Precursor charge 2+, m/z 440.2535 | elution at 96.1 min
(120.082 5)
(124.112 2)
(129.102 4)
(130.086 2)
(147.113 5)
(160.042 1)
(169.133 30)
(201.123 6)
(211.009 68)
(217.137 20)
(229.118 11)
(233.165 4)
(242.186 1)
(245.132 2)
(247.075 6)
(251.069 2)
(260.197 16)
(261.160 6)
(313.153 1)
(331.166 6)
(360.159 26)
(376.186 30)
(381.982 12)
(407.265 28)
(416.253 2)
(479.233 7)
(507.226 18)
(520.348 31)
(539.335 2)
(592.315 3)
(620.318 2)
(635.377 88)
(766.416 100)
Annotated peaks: 147.113 [y(1)], 260.197 [y(2)], 407.265 [y(3)], 520.348 [y(4)], 635.377 [y(5)], 766.416 [y(6)], 245.132 [b(2)], 360.159 [b(3)], 129.102 [y(1)-H2O], 130.086 [y(1)-NH3], 242.186 [y(2)-H2O], 217.137 [a(2)], 201.123 [internal N[Deamidated]I-CO], 229.118 [internal N[Deamidated]I], 233.165 [internal IF-CO], 247.075 [internal MN[Deamidated]], 261.160 [internal IF], 376.186 [internal N[Deamidated]IF], 507.226 [internal MN[Deamidated]IF], 120.082 [immonium F]
Proposed peptide: LMN[Deamidated]IFLK
How sure: 0.99
Calculated mass: 878.4936 Da | Intensity explained: 75% | Bonds covered: 6 of 6 | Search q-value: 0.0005 | Stretches of unproven order: none

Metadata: The sample was taken from Homo sapiens. Conditions of this sample: material: synovial tissue biopsy; clinical group: rheumatoid arthritis, myeloid pathotype; treatment: none (treatment-naive); extract: total proteome. The peptides come from proteins digested with trypsin. Acquisition instrument: Q Exactive.